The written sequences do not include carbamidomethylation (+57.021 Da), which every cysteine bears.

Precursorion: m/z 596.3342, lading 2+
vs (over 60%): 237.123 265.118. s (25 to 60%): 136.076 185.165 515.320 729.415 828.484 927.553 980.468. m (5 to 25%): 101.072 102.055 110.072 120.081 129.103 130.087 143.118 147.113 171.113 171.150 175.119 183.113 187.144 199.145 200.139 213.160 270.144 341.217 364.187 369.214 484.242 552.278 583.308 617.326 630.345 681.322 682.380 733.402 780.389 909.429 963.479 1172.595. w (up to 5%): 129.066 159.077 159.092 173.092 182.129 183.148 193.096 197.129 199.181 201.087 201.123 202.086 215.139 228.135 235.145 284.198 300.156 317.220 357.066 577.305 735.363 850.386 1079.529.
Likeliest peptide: TYVVVDPTAVK
Match probability: 99%
Modified residues: none; Chemical formula: C55H90N12O17; Calculated monoisotopic mass: 1190.6547 Da; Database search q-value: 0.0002; Protein match: Mitochondrial RNA binding complex 1 subunit (Tb03.30P12.70, Q57ZF2); Precursor neutral mass: 1190.654 Da; Residues whose order the peaks leave open: T1-Y2, P7-T8, A9-V10
Identified fragments: 147.113 y1 +K; 317.220 y3 +AV; 515.320 y5 +PT; 630.345 y6 +D; 729.415 y7 +V; 828.484 y8 +V; 927.553 y9 +V; 265.118 b2 +TY; 364.187 b3 +V; 129.103 y1-H2O; 130.087 y1-NH3; 237.123 a2; 143.118 internal-AV-CO; 171.113 internal-AV; 171.150 internal-VV-CO; 173.092 internal-TA; 199.145 internal-VV; 270.144 internal-PTA; 369.214 internal-PTAV; 136.076 immonium Y

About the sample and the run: Origin (species): Trypanosoma brucei. The sample: material: cells; time: bloodstream form. enzyme=trypsin. The experiment used Q Exactive as its mass spectrometer. Fragment peaks have been charge-reduced to 1+ wherever their charge could be determined.